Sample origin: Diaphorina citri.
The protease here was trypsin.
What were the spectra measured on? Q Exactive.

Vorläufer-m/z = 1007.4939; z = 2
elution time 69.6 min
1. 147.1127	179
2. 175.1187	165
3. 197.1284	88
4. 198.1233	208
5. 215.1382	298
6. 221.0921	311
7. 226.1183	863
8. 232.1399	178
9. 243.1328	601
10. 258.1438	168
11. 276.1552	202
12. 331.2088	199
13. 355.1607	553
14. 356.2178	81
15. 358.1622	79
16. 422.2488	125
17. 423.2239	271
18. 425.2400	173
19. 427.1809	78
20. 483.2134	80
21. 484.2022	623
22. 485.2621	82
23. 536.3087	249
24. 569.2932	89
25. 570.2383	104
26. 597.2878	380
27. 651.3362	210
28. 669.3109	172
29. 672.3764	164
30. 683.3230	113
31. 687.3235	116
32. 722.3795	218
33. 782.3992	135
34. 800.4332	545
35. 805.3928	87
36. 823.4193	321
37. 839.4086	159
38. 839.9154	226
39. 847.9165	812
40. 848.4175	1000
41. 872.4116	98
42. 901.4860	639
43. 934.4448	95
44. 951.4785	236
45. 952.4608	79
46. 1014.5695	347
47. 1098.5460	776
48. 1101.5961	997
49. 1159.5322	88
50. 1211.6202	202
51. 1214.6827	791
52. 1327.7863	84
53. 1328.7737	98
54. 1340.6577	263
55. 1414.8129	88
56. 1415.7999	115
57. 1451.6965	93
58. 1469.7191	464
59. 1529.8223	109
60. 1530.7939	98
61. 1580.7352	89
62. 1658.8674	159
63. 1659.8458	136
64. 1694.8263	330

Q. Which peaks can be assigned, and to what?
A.
- 147.1127: y(1) +K
- 276.1552: y(2) +E
- 423.2239: y(3) +F
- 536.3087: y(4) +L
- 651.3362: y(5) +D
- 823.4193: y(7) +TA
- 951.4785: y(8) +Q
- 1098.5460: y(9) +F
- 1211.6202: y(10) +I
- 1469.7191: y(12) +EE
- 1694.8263: y(14) +PQ
- 847.9165: y(14)^2
- 221.0921: b(2) +YG
- 258.1438: y(2)-H2O
- 934.4448: y(8)-NH3
- 1451.6965: y(12)-H2O
- 1580.7352: y(13)-NH3
- 839.4086: y(14)-NH3^2
- 355.1607: internal PQE
- 484.2022: internal PQEE
- 597.2878: internal PQEEI
- 839.9154: y(14)-NH3^2 13C
- 848.4175: y(14)^2 13C

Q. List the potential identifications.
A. YGVPQEEIFQTADLFEK - 99%